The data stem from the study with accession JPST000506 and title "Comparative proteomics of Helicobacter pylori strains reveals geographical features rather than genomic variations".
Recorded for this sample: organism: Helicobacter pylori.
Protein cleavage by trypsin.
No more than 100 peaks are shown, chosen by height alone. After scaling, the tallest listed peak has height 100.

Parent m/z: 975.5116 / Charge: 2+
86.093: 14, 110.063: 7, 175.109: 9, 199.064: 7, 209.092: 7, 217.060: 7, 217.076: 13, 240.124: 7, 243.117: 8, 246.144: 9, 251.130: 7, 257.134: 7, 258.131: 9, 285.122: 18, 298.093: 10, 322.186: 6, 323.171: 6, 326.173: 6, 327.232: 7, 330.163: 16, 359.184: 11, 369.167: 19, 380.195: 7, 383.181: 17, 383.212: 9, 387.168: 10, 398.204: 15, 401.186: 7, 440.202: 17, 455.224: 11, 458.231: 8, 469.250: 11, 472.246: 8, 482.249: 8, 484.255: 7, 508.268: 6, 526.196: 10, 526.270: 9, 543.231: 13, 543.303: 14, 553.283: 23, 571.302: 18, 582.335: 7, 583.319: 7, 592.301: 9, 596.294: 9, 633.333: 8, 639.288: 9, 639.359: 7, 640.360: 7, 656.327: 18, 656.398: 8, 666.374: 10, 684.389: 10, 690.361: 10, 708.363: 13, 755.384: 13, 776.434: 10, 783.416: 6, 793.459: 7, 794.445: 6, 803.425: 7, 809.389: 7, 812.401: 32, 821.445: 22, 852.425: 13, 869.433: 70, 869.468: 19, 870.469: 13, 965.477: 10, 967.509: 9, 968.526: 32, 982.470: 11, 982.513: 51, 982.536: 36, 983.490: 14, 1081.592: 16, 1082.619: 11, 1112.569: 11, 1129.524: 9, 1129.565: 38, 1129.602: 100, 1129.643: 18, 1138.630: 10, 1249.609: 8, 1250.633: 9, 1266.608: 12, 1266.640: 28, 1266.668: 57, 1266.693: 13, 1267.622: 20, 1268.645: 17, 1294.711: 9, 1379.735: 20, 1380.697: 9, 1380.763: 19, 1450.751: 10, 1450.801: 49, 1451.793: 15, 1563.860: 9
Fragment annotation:
1129.602 y10
869.433 y8
982.536 y9
812.401 y7
968.526 b9
1266.640 y11
821.445 b8
1379.735 y12
656.327 y5
571.302 b6
330.163 LSE internal
1081.592 b10
86.093 L/I immonium
755.384 y6
852.425 y8-17
1112.569 y10-17
469.250 ALHF internal
1138.630 b11
666.374 b7-18
1450.751 y13
684.389 b7
690.361 y12^2
965.477 y9-17
1563.860 y14
1294.711 b13
383.212 y3
639.288 y5-17
656.398 a7
1249.609 y11-17
482.249 b5-18
803.425 b8-18
322.186 ALH internal
Ranked matches:
1. GLSELALHFLGGVLC[Carbamidomethyl]HAR, probability 0.99
Molecular formula: C87H140N26O23S
Matched intensity: 41%
Neutral mass: 1949.009 Da
Residues whose order the peaks leave open: G1-E4, L14-C15, H16-R18